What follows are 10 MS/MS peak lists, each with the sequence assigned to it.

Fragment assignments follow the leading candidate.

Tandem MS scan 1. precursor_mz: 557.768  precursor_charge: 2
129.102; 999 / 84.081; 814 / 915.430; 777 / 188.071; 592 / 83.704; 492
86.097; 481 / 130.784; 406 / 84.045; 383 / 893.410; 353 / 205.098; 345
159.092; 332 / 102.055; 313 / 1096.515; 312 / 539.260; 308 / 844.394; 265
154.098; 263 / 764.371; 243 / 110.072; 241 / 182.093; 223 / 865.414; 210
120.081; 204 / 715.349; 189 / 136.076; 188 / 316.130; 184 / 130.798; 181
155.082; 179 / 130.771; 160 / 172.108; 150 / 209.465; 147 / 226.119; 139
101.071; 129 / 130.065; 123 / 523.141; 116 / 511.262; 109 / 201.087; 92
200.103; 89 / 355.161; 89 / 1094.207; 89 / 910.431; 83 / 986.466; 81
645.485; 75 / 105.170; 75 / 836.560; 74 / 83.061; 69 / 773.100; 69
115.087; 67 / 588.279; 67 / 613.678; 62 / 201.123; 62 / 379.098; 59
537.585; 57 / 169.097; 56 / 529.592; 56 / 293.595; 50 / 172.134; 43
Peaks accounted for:
m/z 205.098: y1+
m/z 715.349: y5+
m/z 844.394: y6+
m/z 915.430: y7+
m/z 986.466: y8+
m/z 200.103: b2+
m/z 910.431: b8+
m/z 316.130: y2-H2O+
m/z 182.093: b2-H2O+
m/z 539.260: b5-NH3+
m/z 764.371: b7-NH3+
m/z 893.410: b8-NH3+
m/z 101.071: a1+
m/z 172.108: a2+
m/z 355.161: internal PQE
m/z 511.262: internal ERPQ
m/z 84.045: E-H2O immonium
m/z 102.055: E immonium
m/z 159.092: W immonium
Peptide call: QAAERPQEW 0.99
Modifications: none; Intensity explained: 39%; Bonds covered: 5 of 8; Neutral mass: 1113.521 Da

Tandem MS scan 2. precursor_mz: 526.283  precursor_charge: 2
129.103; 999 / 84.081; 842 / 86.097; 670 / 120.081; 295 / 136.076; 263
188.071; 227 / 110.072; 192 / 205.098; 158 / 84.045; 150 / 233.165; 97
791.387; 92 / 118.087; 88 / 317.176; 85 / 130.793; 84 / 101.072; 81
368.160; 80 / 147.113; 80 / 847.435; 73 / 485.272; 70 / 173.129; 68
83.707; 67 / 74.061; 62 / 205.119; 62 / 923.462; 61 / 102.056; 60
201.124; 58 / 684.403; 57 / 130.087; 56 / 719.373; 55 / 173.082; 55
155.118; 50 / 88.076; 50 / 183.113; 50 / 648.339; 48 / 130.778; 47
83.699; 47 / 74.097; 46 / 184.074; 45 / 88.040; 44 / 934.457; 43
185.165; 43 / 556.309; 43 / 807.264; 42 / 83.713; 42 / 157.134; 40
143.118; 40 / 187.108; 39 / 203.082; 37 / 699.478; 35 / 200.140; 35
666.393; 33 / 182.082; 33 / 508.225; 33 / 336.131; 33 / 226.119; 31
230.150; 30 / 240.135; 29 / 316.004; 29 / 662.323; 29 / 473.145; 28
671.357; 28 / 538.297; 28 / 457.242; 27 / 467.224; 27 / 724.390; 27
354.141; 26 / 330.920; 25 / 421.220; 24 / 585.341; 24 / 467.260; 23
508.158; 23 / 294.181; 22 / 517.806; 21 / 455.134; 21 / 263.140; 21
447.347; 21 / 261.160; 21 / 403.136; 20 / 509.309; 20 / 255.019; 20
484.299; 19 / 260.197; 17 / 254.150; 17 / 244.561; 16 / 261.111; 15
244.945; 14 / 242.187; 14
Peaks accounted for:
m/z 205.098: y1+
m/z 368.160: y2+
m/z 467.224: y3+
m/z 923.462: y8+
m/z 200.140: b2+
m/z 457.242: b5+
m/z 585.341: b6+
m/z 684.403: b7+
m/z 183.113: b2-NH3+
m/z 254.150: b3-NH3+
m/z 666.393: b7-H2O+
m/z 84.045: E-H2O immonium
m/z 84.081: K-NH3 immonium
m/z 102.056: E immonium
m/z 136.076: Y immonium
Peptide call: KAAGEKVYW 0.90
Modifications: none; Intensity explained: 27%; Bonds covered: 6 of 8; Neutral mass: 1050.551 Da

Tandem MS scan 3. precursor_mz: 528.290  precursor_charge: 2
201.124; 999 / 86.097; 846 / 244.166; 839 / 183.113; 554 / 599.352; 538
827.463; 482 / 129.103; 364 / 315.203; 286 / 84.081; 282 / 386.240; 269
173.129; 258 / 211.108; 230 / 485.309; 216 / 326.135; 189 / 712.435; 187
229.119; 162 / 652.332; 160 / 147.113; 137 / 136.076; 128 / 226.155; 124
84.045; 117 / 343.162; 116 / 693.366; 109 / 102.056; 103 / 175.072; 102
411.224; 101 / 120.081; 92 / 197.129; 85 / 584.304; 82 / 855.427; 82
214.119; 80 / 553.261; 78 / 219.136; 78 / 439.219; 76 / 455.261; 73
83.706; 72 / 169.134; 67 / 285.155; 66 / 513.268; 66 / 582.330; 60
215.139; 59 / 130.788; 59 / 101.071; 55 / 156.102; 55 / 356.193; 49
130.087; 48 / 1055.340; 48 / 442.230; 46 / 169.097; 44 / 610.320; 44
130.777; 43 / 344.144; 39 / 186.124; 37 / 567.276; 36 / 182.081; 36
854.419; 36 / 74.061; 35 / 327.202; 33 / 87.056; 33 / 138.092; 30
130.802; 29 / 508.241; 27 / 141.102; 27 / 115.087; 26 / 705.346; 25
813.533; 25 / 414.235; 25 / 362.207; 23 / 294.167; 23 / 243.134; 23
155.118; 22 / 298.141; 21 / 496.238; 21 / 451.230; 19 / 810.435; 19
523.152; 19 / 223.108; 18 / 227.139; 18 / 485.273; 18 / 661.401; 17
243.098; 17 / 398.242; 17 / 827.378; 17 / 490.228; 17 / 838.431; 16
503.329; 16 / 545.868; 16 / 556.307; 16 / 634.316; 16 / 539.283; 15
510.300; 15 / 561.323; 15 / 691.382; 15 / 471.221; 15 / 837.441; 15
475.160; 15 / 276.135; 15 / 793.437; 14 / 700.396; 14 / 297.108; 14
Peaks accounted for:
m/z 147.113: y1+
m/z 244.166: y2+
m/z 315.203: y3+
m/z 386.240: y4+
m/z 485.309: y5+
m/z 599.352: y6+
m/z 712.435: y7+
m/z 827.463: y8+
m/z 414.235: y8++
m/z 229.119: b2+
m/z 344.144: b3+
m/z 129.103: y1-H2O+
m/z 130.087: y1-NH3+
m/z 226.155: y2-H2O+
m/z 227.139: y2-NH3+
m/z 582.330: y6-NH3+
m/z 810.435: y8-NH3+
m/z 455.261: y9-NH3++
m/z 211.108: b2-H2O+
m/z 326.135: b3-H2O+
m/z 439.219: b4-H2O+
m/z 553.261: b5-H2O+
m/z 652.332: b6-H2O+
m/z 102.056: a1+
m/z 201.124: a2+
m/z 141.102: internal AP-CO
m/z 169.097: internal AP
m/z 186.124: internal NV-CO
m/z 214.119: internal NV
m/z 285.155: internal NVA
m/z 327.202: internal LNV
m/z 343.162: internal DLN
m/z 356.193: internal NVAA
m/z 398.242: internal LNVA
m/z 442.230: internal VDLN
m/z 84.045: E-H2O immonium
m/z 84.081: K-NH3 immonium
m/z 86.097: L/I immonium
m/z 87.056: N immonium
Peptide call: EVDLNVAAPK 0.99
Modifications: none; Intensity explained: 71%; Bonds covered: 8 of 9; Neutral mass: 1054.565 Da

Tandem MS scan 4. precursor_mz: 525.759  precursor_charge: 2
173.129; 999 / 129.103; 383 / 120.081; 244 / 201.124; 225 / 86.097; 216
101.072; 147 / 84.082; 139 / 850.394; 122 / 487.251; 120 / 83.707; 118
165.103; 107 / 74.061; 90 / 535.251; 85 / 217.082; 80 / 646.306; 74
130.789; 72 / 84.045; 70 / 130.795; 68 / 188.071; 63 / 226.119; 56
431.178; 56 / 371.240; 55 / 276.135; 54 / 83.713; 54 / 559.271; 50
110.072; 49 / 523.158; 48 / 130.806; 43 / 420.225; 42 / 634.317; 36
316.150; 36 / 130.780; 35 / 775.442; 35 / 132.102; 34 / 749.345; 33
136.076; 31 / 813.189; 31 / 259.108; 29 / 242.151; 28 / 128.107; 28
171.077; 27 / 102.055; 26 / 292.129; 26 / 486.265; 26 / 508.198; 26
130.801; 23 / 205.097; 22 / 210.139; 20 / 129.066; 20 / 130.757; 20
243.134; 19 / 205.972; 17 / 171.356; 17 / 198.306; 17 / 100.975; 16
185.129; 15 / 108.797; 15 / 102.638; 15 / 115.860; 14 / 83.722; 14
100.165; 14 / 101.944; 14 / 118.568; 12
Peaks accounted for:
m/z 205.097: y1+
m/z 292.129: y2+
m/z 420.225: y3+
m/z 535.251: y4+
m/z 634.317: y5+
m/z 749.345: y6+
m/z 850.394: y7+
m/z 201.124: b2+
m/z 74.061: a1+
m/z 173.129: a2+
m/z 316.150: internal VTD
m/z 431.178: internal TDVD
m/z 84.082: K-NH3 immonium
Peptide call: TVTDVDKSW 0.99
Modifications: none; Intensity explained: 40%; Bonds covered: 7 of 8; Neutral mass: 1049.503 Da

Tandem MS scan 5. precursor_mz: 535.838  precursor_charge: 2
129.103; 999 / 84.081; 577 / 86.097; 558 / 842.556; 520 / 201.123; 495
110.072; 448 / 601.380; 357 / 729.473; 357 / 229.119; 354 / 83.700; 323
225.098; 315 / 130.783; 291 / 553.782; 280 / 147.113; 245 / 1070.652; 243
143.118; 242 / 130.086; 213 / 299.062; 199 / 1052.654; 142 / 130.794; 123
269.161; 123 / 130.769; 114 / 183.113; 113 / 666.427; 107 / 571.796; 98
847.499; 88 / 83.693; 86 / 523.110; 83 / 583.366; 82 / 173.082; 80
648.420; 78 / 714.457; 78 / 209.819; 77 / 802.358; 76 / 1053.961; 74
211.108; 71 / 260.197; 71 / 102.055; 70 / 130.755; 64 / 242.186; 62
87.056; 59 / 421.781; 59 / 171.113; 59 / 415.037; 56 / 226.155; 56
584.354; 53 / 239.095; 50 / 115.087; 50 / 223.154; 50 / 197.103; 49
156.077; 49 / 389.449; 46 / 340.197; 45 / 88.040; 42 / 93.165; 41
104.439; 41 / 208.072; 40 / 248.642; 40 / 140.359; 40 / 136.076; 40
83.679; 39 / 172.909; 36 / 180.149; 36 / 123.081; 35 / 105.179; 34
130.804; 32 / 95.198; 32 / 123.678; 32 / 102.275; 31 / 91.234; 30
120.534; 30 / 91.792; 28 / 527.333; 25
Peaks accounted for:
m/z 147.113: y1+
m/z 260.197: y2+
m/z 601.380: y5+
m/z 729.473: y6+
m/z 842.556: y7+
m/z 421.781: y7++
m/z 229.119: b2+
m/z 129.103: y1-H2O+
m/z 130.086: y1-NH3+
m/z 242.186: y2-H2O+
m/z 584.354: y5-NH3+
m/z 211.108: b2-H2O+
m/z 102.055: a1+
m/z 201.123: a2+
m/z 84.081: K-NH3 immonium
m/z 86.097: L/I immonium
m/z 87.056: N immonium
Peptide call: EVLKNRAIK 0.99
Modifications: none; Intensity explained: 49%; Bonds covered: 5 of 8; Neutral mass: 1069.661 Da

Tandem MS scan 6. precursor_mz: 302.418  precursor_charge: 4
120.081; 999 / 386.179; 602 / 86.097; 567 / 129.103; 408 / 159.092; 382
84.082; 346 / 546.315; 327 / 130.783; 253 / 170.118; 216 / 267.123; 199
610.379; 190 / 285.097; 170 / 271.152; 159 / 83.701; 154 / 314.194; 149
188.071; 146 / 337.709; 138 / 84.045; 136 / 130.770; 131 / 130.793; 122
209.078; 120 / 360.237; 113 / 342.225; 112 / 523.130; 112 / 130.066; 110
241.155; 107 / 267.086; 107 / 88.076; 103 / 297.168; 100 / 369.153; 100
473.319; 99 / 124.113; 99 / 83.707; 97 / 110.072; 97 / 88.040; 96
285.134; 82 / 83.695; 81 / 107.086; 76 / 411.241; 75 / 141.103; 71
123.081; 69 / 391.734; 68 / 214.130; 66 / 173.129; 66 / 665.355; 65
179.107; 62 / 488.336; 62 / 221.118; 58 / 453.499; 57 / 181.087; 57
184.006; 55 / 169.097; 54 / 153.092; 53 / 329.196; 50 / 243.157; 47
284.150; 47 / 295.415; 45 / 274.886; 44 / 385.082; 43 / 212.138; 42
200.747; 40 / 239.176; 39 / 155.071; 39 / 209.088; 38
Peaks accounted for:
m/z 546.315: y4+
m/z 337.709: y5++
m/z 411.241: y6++
m/z 214.130: b2+
m/z 271.152: b3+
m/z 386.179: b4+
m/z 221.118: b6+++
m/z 329.196: y5-NH3++
m/z 369.153: b4-NH3+
m/z 243.157: a3+
m/z 342.225: internal KGR
m/z 84.082: K-NH3 immonium
m/z 88.040: D immonium
m/z 120.081: F immonium
m/z 159.092: W immonium
Peptide call: RGGDFKGRKW 0.99
Modifications: none; Intensity explained: 39%; Bonds covered: 5 of 9; Neutral mass: 1205.643 Da

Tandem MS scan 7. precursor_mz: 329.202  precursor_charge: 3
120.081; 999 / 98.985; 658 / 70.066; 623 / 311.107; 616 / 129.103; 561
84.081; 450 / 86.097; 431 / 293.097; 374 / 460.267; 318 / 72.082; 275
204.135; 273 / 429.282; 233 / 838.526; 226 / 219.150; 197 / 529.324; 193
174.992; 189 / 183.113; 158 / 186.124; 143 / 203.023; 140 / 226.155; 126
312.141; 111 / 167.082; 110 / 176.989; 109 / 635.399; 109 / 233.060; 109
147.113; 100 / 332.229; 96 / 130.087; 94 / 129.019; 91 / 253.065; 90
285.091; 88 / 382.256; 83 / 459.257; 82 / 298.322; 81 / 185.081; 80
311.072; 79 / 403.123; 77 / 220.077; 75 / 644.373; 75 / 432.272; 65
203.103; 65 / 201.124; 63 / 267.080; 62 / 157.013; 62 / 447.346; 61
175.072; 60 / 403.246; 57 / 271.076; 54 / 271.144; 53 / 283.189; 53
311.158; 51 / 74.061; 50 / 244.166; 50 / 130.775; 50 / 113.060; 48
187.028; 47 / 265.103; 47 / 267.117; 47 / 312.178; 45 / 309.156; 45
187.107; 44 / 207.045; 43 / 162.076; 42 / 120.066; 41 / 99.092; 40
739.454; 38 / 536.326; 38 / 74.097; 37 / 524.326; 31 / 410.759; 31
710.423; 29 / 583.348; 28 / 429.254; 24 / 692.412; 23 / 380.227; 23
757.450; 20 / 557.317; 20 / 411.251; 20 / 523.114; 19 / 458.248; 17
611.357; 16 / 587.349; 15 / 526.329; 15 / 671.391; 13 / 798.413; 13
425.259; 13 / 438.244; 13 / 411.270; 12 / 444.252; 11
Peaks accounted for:
m/z 147.113: y1+
m/z 74.061: y1++
m/z 204.135: y2+
m/z 332.229: y3+
m/z 429.282: y4+
m/z 526.329: y5+
m/z 583.348: y6+
m/z 739.454: y7+
m/z 838.526: y8+
m/z 403.246: b3+
m/z 460.267: b4+
m/z 557.317: b5+
m/z 129.103: y1-H2O+
m/z 130.087: y1-NH3+
m/z 186.124: y2-H2O+
m/z 187.107: y2-NH3+
m/z 411.270: y4-H2O+
m/z 411.251: y8-NH3++
m/z 219.150: a2+
m/z 432.272: a4+
m/z 529.324: a5+
m/z 380.227: internal GPPK
m/z 70.066: P immonium
m/z 72.082: V immonium
m/z 84.081: K-NH3 immonium
m/z 120.081: F immonium
Peptide call: FVRGPPKGK 0.99
Modifications: none; Intensity explained: 48%; Bonds covered: 8 of 8; Neutral mass: 984.584 Da

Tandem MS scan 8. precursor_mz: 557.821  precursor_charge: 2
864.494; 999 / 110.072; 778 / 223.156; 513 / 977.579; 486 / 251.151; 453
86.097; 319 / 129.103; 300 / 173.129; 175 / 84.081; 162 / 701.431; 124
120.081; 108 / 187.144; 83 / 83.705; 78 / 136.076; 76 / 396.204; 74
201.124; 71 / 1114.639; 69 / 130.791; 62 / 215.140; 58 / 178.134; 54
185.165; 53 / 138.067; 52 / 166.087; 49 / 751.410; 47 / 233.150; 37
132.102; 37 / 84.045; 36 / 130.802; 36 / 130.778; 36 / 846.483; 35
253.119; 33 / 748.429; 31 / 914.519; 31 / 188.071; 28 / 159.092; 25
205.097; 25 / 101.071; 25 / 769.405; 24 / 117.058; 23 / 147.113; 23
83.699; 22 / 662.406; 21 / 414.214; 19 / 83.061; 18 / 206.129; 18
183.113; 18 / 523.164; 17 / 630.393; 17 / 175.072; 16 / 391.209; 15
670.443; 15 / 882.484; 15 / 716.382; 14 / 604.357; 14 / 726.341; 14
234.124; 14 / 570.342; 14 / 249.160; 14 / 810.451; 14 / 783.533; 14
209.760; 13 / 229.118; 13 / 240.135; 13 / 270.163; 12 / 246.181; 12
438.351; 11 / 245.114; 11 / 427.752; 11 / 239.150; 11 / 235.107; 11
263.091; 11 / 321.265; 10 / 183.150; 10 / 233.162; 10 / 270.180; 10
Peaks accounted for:
m/z 132.102: y1+
m/z 233.150: y2+
m/z 630.393: y5+
m/z 701.431: y6+
m/z 864.494: y7+
m/z 977.579: y8+
m/z 251.151: b2+
m/z 414.214: b3+
m/z 769.405: b6+
m/z 215.140: y2-H2O+
m/z 846.483: y7-H2O+
m/z 396.204: b3-H2O+
m/z 234.124: b4-H2O++
m/z 223.156: a2+
m/z 1114.639: parent+
m/z 235.107: internal YA
m/z 391.209: internal YAR
m/z 84.045: Q-NH3 immonium
m/z 86.097: L/I immonium
m/z 101.071: Q immonium
m/z 110.072: H immonium
m/z 136.076: Y immonium
Peptide call: HLYARQLTL 0.99
Modifications: none; Intensity explained: 68%; Bonds covered: 7 of 8; Neutral mass: 1113.627 Da

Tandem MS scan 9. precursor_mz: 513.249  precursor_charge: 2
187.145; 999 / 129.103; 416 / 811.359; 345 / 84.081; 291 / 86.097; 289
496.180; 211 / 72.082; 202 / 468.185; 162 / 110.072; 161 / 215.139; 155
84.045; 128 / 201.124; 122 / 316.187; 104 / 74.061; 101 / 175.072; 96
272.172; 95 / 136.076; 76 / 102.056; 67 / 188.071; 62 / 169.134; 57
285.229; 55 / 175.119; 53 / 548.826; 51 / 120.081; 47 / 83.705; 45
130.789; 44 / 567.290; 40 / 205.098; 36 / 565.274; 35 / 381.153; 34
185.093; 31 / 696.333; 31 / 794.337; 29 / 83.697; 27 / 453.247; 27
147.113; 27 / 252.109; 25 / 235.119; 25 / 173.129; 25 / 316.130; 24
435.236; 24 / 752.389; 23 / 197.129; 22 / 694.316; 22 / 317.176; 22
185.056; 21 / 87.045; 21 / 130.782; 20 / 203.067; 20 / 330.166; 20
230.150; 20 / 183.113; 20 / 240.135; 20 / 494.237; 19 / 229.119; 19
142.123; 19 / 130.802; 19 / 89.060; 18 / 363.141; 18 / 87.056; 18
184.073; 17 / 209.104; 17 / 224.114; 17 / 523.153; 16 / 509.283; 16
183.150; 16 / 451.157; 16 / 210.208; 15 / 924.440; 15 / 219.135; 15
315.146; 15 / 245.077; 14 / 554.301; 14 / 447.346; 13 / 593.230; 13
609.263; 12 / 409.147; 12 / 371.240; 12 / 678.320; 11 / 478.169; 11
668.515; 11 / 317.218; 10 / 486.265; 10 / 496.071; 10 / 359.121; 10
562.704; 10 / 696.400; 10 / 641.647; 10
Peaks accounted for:
m/z 219.135: y2+
m/z 316.187: y3+
m/z 453.247: y4+
m/z 567.290: y5+
m/z 696.333: y6+
m/z 811.359: y7+
m/z 924.440: y8+
m/z 215.139: b2+
m/z 330.166: b3+
m/z 201.124: y2-H2O+
m/z 435.236: y4-H2O+
m/z 678.320: y6-H2O+
m/z 794.337: y7-NH3+
m/z 197.129: b2-H2O+
m/z 74.061: a1+
m/z 187.145: a2+
m/z 185.093: internal PS
m/z 224.114: internal NH-CO
m/z 229.119: internal LD
m/z 235.119: internal HP
m/z 245.077: internal DE
m/z 252.109: internal NH
m/z 359.121: internal DEN
m/z 363.141: internal ENH-H2O
m/z 381.153: internal ENH
m/z 496.180: internal DENH
m/z 84.045: E-H2O immonium
m/z 86.097: L/I immonium
m/z 87.056: N immonium
m/z 102.056: E immonium
m/z 110.072: H immonium
Peptide call: TLDENHPSI 0.99
Modifications: none; Intensity explained: 56%; Bonds covered: 7 of 8; Neutral mass: 1024.483 Da

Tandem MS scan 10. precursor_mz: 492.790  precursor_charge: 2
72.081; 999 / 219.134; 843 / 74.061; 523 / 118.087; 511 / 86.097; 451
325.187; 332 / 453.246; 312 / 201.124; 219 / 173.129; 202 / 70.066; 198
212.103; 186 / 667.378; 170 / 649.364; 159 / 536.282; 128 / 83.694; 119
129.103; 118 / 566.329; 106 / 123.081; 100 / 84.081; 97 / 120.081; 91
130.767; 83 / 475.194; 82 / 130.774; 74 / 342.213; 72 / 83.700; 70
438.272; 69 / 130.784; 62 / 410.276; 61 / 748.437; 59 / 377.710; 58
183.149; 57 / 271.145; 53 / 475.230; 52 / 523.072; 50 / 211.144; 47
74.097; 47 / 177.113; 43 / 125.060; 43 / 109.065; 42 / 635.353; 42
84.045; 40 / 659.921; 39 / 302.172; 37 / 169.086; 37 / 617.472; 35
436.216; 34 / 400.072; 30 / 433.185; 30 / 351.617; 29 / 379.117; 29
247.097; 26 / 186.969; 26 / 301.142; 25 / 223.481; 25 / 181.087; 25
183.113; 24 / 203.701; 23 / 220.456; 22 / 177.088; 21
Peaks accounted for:
m/z 118.087: y1+
m/z 219.134: y2+
m/z 211.144: b2+
m/z 325.187: b3+
m/z 438.272: b4+
m/z 566.329: b5+
m/z 667.378: b6+
m/z 201.124: y2-H2O+
m/z 649.364: b6-H2O+
m/z 748.437: b7-H2O+
m/z 183.149: a2+
m/z 410.276: a4+
m/z 212.103: internal PN
m/z 302.172: internal TVT
m/z 453.246: internal PNLQ
m/z 70.066: P immonium
m/z 72.081: V immonium
m/z 74.061: T immonium
m/z 84.045: Q-NH3 immonium
m/z 86.097: L/I immonium
Peptide call: LPNLQTVTV 0.99
Modifications: none; Intensity explained: 71%; Bonds covered: 7 of 8; Neutral mass: 983.565 Da

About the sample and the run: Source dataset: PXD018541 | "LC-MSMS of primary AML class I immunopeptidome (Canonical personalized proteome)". Organism of origin: Homo sapiens. The samples were not digested with a protease. The instrument was Q Exactive HF.